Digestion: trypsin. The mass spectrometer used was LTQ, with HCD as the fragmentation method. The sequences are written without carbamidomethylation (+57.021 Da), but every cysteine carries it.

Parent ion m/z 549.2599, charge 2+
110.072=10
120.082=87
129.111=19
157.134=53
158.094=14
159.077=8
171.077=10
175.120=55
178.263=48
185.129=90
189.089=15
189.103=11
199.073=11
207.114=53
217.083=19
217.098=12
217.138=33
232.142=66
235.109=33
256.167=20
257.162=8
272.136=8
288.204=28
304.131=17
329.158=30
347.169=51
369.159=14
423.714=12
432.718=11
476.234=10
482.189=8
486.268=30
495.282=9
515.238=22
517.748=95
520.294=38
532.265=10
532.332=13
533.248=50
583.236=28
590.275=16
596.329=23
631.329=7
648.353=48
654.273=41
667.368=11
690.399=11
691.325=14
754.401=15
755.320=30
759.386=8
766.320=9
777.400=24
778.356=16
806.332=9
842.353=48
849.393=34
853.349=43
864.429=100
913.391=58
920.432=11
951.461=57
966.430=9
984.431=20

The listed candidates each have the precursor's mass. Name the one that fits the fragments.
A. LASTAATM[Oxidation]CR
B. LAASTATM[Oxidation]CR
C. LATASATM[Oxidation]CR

B, i.e. LAASTATM[Oxidation]CR. Per candidate, the matched b and y ions number 7 for A, 10 for B and 7 for C.

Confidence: secure
Assignments: 157.13 a2 | 158.09 y1-NH3 | 175.12 y1 | 185.13 b2 | 256.17 b3 | 369.16 y6-H2O++ | 482.19 y3 | 583.24 y4 | 590.28 y5-CH4SO | 654.27 y5 | 691.33 y6-CH4SO | 755.32 y6 | 778.36 y7-CH4SO | 842.35 y7 | 849.39 y8-CH4SO | 913.39 y8 | 920.43 y9-CH4SO | 984.43 y9